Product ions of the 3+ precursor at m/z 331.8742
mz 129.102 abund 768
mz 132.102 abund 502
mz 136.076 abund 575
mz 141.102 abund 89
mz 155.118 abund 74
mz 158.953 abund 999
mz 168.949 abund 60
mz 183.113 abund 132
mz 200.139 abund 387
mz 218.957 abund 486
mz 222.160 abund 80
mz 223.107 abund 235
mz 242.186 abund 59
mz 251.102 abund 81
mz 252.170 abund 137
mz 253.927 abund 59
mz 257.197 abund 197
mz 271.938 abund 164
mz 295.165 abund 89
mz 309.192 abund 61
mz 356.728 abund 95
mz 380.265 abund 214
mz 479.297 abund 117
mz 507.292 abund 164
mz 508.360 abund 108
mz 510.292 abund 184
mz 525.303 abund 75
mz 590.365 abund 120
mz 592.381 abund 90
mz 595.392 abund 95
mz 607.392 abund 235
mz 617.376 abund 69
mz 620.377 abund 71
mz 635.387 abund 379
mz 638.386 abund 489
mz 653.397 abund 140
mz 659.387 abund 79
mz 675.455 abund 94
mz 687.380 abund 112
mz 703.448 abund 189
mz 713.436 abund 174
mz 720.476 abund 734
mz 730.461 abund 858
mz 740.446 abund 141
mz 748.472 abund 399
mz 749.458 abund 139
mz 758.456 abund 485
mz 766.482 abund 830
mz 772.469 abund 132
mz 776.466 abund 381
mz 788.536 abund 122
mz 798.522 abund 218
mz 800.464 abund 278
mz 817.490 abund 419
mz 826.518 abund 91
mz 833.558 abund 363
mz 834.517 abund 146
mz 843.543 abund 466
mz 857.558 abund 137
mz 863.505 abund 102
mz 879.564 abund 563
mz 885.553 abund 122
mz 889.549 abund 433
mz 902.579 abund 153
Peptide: KKKSYLNI (prob. 60%); or NLKKKSYL (prob. 15%)
Another sequence also explains some of the peaks.
Neutral mass: 992.601 Da
Explained peaks (best match):
| m/z | ion |
|---|---|
| 730.461 | b6-H2O |
| 129.102 | b2(2+) |
| 720.476 | a6 |
| 136.076 | Imm-Y |
| 132.102 | y1 |
| 748.472 | b6 |
| 635.387 | b5 |
| 607.392 | a5 |
| 257.197 | b2 |
| 507.292 | KKSY internal |
| 617.376 | b5-H2O |
| 309.192 | b5-H2O(2+) |

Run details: Taxon: Homo sapiens. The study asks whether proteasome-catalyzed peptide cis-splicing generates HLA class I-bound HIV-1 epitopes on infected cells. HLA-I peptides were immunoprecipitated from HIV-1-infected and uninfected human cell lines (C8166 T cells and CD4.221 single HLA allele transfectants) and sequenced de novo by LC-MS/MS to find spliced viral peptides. The sample: strain: C8166; material: T cell line cells; treatment: uninfected; extract: HLA class I-bound peptides (W6/32 immunoprecipitation). The peptides went into the measurement without being digested by a protease. The instrument used was Orbitrap Fusion Lumos.